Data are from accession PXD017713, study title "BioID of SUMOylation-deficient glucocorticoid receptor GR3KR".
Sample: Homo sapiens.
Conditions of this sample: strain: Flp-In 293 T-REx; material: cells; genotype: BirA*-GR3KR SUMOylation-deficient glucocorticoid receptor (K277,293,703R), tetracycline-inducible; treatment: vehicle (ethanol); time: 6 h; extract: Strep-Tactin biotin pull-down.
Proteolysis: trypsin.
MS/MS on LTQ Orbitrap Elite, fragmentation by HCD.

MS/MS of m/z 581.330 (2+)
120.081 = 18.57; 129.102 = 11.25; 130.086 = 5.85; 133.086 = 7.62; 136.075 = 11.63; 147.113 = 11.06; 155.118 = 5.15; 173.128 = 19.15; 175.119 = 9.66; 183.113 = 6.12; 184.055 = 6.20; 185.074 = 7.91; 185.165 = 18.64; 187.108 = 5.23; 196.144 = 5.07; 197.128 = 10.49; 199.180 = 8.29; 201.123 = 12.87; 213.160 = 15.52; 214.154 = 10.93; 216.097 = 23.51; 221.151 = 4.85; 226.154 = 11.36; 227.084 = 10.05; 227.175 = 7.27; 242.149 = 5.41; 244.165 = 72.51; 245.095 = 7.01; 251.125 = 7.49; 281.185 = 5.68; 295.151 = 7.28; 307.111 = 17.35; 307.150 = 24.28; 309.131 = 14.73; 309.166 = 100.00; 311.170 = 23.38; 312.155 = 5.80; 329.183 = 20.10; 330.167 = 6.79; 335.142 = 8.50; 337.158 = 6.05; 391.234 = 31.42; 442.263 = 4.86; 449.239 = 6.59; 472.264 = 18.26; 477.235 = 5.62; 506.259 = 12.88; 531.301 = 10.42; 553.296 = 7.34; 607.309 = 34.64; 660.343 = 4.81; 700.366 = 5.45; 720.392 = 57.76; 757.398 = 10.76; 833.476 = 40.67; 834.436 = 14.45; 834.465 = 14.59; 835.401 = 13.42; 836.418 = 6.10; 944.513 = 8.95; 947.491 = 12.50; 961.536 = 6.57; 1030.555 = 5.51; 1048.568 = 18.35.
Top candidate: LSQILTDFPK
Probability: 99%
PTMs: none; Molecular formula: C54H88N12O16; Theoretical neutral mass: 1160.6441 Da; Explained intensity: 56%; Bonds covered: 9 of 9; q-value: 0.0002; From protein: GTP-binding protein 4 (GTPBP4, Q9BZE4); Observed mass: 1160.645 Da; Residues the ladder does not order: none
Peak annotations: y1 147.113; y2 244.165; y3 391.234; y4 506.259; y5 607.309; y6 720.392; y7 833.476; y8 961.536; y9 1048.568; b2 201.123; b3 329.183; b4 442.263; y1-H2O 129.102; y1-NH3 130.086; y2-H2O 226.154; y5-H2O 2+ 295.151; y8-NH3 944.513; y8-H2O 2+ 472.264; y9-H2O 1030.555; b2-H2O 183.113; b3-H2O 311.170; b3-NH3 312.155; a2 173.128; int. IL-CO 199.180; int. QI-CO 214.154; int. SQ 216.097; int. IL 227.175; int. QI 242.149; int. LTD 330.167; int. LTDF 477.235; imm(F) 120.081